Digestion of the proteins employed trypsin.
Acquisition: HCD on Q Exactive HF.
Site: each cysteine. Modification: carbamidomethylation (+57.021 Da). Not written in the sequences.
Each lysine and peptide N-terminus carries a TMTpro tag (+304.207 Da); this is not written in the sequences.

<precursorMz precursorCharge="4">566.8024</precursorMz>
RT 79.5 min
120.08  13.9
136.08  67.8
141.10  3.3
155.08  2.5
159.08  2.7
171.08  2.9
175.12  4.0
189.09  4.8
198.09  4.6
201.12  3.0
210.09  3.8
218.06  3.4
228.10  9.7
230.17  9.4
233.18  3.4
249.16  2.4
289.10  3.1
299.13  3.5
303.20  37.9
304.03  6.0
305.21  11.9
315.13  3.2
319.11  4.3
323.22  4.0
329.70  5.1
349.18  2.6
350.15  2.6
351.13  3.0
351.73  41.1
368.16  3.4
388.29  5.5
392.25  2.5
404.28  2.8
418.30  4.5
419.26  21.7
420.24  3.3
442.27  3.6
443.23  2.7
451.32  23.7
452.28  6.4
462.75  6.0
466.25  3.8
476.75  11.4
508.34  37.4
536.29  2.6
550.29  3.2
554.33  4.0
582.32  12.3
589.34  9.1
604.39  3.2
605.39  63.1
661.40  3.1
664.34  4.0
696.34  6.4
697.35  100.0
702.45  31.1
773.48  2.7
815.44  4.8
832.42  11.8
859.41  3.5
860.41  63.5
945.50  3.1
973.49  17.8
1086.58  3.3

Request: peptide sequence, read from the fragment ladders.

The precursor ion at m/z 566.8024 carries charge 4+, so its neutral mass is 2263.180 Da.

The y series is read from the C-terminus and starts from water plus a proton (19.018):
y1 451.32: +432.30 = K(+304.21)
y2 508.34: +57.02 = G
y3 605.39: +97.05 = P
y4 702.45: +97.06 = P
y5 773.48: +71.03 = A
The gap from the last y ion to the whole peptide (MH+) is 1490.71, which corresponds to residues left unassigned

b series, read from the N-terminus, starting from a proton (1.007):
b1 419.26: +418.25 = N with the terminal +304.21
b2 582.32: +163.06 = Y
b3 697.35: +115.03 = D
b4 860.41: +163.06 = Y
b5 973.49: +113.08 = L/I
b6 1086.58: +113.09 = L/I

Between the cleavages of b 1086.58 and y 773.48, by the precursor mass: 405.14 = residues left unassigned

Together the steps give NYDYLL(405.14 Da)APPGK, with each open stretch written as its mass. Leu and Ile weigh the same, so both are written L.

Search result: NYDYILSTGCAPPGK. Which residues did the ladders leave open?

405.14: STGC(+57.02), 405.132 by calculation
Whole peptide: calculated 2263.180 Da, measured 2263.180.

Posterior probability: 99%
Marked peaks: y1 +K = 451.32; y2 +G = 508.34; y3 +P = 605.39; y3^2 = 303.20; y4 +P = 702.45; y4^2 = 351.73; y5 +A = 773.48; b1 +N = 419.26; b2 +Y = 582.32; b3 +D = 697.35; b4 +Y = 860.41; b5 +I = 973.49; b6 +L = 1086.58; a2 = 554.33; a4 = 832.42; a5 = 945.50; internal-PG = 155.08; internal-TG = 159.08; internal-ST-H2O = 171.08; internal-ST = 189.09; internal-LS = 201.12; internal-GC = 218.06; internal-GCA = 289.10; internal-TGC = 319.11; imm. Y = 136.08; cleaved tag = 305.21